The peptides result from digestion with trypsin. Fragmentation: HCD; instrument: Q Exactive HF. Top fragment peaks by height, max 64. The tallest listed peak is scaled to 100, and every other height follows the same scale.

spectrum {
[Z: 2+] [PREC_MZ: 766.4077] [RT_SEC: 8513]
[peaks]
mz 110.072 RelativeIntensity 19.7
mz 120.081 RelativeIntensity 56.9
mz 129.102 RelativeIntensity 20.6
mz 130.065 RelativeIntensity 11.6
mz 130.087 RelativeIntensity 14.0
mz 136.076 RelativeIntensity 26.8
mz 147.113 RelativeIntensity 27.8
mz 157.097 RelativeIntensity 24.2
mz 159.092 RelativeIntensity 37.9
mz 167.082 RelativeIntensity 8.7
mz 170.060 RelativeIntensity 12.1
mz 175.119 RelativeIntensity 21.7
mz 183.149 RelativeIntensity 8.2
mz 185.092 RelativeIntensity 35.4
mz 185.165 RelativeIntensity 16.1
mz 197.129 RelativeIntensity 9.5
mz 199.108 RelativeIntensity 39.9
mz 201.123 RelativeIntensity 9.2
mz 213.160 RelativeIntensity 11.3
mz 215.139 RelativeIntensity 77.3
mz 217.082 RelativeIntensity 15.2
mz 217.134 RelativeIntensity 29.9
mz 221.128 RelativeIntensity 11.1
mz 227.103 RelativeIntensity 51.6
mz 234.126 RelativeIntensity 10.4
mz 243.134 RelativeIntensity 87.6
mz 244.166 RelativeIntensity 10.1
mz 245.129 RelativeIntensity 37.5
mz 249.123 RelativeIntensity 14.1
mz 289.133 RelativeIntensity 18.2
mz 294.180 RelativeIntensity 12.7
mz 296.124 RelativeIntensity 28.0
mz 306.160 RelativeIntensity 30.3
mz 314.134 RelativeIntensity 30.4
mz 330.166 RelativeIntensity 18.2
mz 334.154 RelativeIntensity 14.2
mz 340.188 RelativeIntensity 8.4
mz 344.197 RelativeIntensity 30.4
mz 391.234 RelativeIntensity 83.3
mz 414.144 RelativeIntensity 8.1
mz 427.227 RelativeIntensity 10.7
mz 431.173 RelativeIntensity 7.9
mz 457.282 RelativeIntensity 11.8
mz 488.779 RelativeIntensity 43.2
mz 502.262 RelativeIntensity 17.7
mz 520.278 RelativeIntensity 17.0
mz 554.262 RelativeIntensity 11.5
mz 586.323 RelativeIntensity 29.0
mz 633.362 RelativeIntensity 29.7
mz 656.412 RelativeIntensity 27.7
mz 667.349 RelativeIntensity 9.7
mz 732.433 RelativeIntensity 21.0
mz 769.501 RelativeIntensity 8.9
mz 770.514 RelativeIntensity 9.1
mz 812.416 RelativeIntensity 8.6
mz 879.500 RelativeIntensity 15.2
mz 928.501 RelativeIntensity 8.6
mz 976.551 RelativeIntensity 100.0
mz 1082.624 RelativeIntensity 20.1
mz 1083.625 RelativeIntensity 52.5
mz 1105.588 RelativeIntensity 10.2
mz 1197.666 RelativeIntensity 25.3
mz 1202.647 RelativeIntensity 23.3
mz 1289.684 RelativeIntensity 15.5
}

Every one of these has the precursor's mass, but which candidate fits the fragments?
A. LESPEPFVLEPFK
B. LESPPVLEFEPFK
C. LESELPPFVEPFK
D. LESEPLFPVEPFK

Best fit: A

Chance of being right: 0.99
Peaks accounted for: y1 (147.113) | y2 (294.180) | y3 (391.234) | y4 (520.278) | y5 (633.362) | y6 (732.433) | y7 (879.500) | y8 (976.551) | y8++ (488.779) | y9 (1105.588) | y10 (1202.647) | y11 (1289.684) | b2 (243.134) | b3 (330.166) | y1-H2O (129.102) | y1-NH3 (130.087) | y4-H2O (502.262) | a2 (215.139) | SP-CO internal (157.097) | SP-H2O internal (167.082) | SP internal (185.092) | VL-CO internal (185.165) | PE-CO internal (199.108) | VL internal (213.160) | ES internal (217.082) | PF-CO internal (217.134) | PE internal (227.103) | PF internal (245.129) | ESP-H2O internal (296.124) | ESP internal (314.134) | LEP internal (340.188) | PFV internal (344.197) | PFVL internal (457.282) | PFVLE internal (586.323) | immonium F (120.081)